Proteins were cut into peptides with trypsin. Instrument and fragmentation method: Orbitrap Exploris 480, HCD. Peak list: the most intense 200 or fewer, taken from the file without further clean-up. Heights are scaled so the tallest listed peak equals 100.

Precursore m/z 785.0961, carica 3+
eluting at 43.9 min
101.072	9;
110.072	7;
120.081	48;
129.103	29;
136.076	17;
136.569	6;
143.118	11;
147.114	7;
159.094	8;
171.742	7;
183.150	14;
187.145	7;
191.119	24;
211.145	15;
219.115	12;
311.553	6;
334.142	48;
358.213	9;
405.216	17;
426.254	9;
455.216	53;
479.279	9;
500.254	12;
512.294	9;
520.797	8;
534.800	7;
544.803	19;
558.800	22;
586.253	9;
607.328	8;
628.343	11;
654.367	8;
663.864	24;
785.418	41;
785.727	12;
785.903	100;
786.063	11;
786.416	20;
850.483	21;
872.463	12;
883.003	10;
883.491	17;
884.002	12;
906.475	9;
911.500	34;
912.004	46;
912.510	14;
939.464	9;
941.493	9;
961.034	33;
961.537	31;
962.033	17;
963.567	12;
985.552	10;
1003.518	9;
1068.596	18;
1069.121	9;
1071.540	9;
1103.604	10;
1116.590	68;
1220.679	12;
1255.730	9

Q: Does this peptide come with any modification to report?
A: No, there is none to report.

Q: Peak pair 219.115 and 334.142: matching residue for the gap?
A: For a gap of 115.027, the match is aspartate (D), with residue mass 115.027.

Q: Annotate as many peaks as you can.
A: b3 334.142; imm. F 120.081; y17²⁺ isotope 912.004; y17²⁺ 911.500; y18²⁺ 961.034; y18²⁺ isotope 961.537; y1-H2O 129.103; a2 191.119; y8 850.483; y18²⁺ 2nd isotope 962.033; y17²⁺ 2nd isotope 912.510; y9 963.567; b2 219.115; y16²⁺ 883.003; y21²⁺ 1103.604; imm. Q 101.072; y4 512.294; y6 654.367; y1 147.114

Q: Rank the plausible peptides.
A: FADVVGPQFTAEKLPVAAAFFK (0.99)

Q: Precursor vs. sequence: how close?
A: Since the calculated m/z is 785.0912, the error works out to +6.2 ppm.